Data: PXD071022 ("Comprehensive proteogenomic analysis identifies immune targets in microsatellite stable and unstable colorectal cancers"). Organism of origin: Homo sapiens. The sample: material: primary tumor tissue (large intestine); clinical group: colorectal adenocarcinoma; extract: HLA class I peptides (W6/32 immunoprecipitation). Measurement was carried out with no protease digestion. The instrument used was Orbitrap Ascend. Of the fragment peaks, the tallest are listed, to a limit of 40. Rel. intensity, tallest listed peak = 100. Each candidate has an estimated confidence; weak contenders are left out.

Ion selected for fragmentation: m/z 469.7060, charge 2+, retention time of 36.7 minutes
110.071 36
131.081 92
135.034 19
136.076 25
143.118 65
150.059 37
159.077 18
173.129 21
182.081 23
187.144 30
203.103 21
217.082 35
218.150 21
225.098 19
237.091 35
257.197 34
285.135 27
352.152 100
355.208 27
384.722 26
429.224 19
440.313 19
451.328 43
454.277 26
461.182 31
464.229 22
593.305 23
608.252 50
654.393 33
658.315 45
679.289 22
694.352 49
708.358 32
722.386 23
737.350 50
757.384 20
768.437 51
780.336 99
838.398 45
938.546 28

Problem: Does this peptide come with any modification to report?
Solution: Modifications to report: none.

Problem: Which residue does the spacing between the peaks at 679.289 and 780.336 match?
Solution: Observed 101.047, residue mass 101.048, matched to threonine (T).

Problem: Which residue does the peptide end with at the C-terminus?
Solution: M, methionine.

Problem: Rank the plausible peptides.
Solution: SATAFHSSM, probability 99%

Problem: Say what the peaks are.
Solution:
  110.071 imm(H)
  131.081 a2
  150.059 y1
  159.077 b2
  237.091 y2
  461.182 y4
  608.252 y5
  679.289 y6
  780.336 y7